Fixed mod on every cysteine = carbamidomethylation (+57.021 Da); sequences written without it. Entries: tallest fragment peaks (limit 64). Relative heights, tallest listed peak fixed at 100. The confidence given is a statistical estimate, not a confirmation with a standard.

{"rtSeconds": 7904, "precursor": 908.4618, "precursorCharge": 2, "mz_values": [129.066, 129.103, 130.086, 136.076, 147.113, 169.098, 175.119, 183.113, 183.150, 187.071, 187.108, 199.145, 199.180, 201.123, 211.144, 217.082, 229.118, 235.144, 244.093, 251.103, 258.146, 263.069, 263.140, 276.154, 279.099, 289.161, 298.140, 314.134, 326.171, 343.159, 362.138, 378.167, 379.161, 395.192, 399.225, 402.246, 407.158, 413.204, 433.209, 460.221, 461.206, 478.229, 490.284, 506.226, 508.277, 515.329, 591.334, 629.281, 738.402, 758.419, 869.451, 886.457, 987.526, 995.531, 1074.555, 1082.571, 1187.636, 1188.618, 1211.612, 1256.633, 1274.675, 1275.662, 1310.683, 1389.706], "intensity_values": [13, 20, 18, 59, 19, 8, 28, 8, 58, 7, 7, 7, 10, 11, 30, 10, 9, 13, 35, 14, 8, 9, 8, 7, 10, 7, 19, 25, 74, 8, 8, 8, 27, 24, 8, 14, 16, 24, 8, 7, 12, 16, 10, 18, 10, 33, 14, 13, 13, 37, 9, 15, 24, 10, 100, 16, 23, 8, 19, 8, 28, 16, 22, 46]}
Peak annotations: 129.066 b2; 129.103 y1-H2O; 130.086 y1-NH3; 136.076 immonium Y; 147.113 y1; 244.093 b3; 258.146 y2-H2O; 276.154 y2; 378.167 DYV internal; 379.161 a4; 407.158 b4; 478.229 a5; 490.284 y4; 506.226 b5; 591.334 y5; 738.402 y6; 995.531 y9; 1082.571 y10; 1211.612 y11; 1310.683 y12
Ranked matches:
- GADYVVESTGVFTTIEK (highly likely, 90%)
Mods: none; Chemical formula: C81H126N18O29; Precursor mass error: +8.4 ppm; Intensity explained: 30%; Backbone bonds with an ion: 12 of 16; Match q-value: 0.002; Measured neutral mass: 1814.909 Da; Specificity: one end was not made by the enzyme; Residues whose order the peaks leave open: G1-A2, T9-V11, T14-I15

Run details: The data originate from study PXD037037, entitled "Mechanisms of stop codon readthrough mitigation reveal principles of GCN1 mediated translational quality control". Species listed for the study: Caenorhabditis elegans and Homo sapiens. Proteins were digested with trypsin. For these measurements the instrument was Q Exactive HF and fragmentation was done by HCD.